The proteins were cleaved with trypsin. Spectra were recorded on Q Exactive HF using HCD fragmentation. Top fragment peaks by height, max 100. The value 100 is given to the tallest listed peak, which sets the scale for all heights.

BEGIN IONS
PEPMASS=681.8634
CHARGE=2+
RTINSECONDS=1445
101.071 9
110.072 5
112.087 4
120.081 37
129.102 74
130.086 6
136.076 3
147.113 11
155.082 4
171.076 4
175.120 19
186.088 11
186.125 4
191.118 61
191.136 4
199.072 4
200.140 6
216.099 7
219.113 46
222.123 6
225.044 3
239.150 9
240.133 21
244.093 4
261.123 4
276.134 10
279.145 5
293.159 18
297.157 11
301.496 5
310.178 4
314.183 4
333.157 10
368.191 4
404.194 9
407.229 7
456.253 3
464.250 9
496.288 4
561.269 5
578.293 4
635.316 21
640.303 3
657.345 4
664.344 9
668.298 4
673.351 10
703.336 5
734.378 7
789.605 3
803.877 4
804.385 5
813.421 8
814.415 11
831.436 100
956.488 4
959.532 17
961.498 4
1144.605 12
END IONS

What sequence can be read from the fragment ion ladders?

Precursor record: m/z 681.8634 | charge 2+ | neutral mass 1361.712 Da.

The y-ion series, read from the C-terminus, with a start of 19.018 (water plus a proton):
y1 147.113: +128.095 = K
y2 310.178: +163.065 = Y
y3 407.229: +97.051 = P
y4 464.250: +57.021 = G
y5 578.293: +114.043 = N
y6 635.316: +57.023 = G
y7 734.378: +99.062 = V
y8 831.436: +97.058 = P
y9 959.532: +128.096 = K
y11 1144.605: +185.073 = a gap that could be A + N, or G + Q
Beyond the last y ion, up to the whole peptide (MH+): 218.11 = a gap that could be A + F

Start at 1.007 (a proton) and follow the b series from the N-terminus:
b2 219.113: +218.106 = a gap that could be A + F
b3 276.134: +57.021 = G
b4 404.194: +128.060 = Q
b(n) 956.488: +552.294 = a stretch of undetermined residues
Between the last b ion and the whole peptide (MH+ - H2O): 388.22 = a stretch of undetermined residues

Sequence with mass gaps: <gap 218.106>GQKPVGNGPYK.

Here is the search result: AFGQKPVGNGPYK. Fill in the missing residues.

218.106 Da is AF, whose residues add up to 218.106.
Total: 1361.709 Da calculated, 1361.712 Da from the precursor.

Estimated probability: 0.99
Labelled peaks:
- imm Q, 101.071
- imm F, 120.081
- y1-H2O, 129.102
- y1-NH3, 130.086
- imm Y, 136.076
- y1, 147.113
- GP internal, 155.082
- GQ internal, 186.088
- a2, 191.118
- b2, 219.113
- PY internal, 261.123
- b3, 276.134
- y2, 310.178
- GQK internal, 314.183
- FGQ internal, 333.157
- PVGN internal, 368.191
- b4, 404.194
- y3, 407.229
- y4, 464.250
- y5-NH3, 561.269
- y5, 578.293
- y6, 635.316
- p-NH3++, 673.351
- y7, 734.378
- y8-NH3, 814.415
- y8, 831.436
- b10, 956.488
- y9, 959.532
- y11, 1144.605